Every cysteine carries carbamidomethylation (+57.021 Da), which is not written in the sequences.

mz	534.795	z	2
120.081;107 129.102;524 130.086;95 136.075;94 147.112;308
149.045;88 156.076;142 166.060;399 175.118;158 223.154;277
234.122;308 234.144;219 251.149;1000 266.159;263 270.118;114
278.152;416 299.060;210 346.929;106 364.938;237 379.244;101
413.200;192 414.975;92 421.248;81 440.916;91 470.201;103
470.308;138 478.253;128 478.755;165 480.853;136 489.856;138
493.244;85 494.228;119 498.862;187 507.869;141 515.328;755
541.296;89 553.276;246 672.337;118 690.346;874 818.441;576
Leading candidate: LHKPVTDMK 99%
PTMs: none
Bonds covered: 6 of 8
Observed mass: 1067.575 Da
Order not fixed by the main ion series: P4-V5, T6-D7
Assigned peaks:
y1-H2O 129.10
y1-NH3 130.09
y1 147.11
a2 223.15
b2 251.15
internal-HK 266.16
y2 278.15
b3 379.24
internal-PVTD 413.20
y8++ 478.25
y4 494.23
y6-H2O 672.34
y6 690.35
y7 818.44

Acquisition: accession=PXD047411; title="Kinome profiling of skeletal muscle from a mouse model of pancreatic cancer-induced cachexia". The sample is from Mus musculus. Recorded for this sample: strain: C57BL/6J; material: quadriceps muscle; extract: multiplexed kinase inhibitor bead enrichment. Digestion protease: trypsin. The fragmentation method was HCD, and the measurements were made on Q Exactive HF.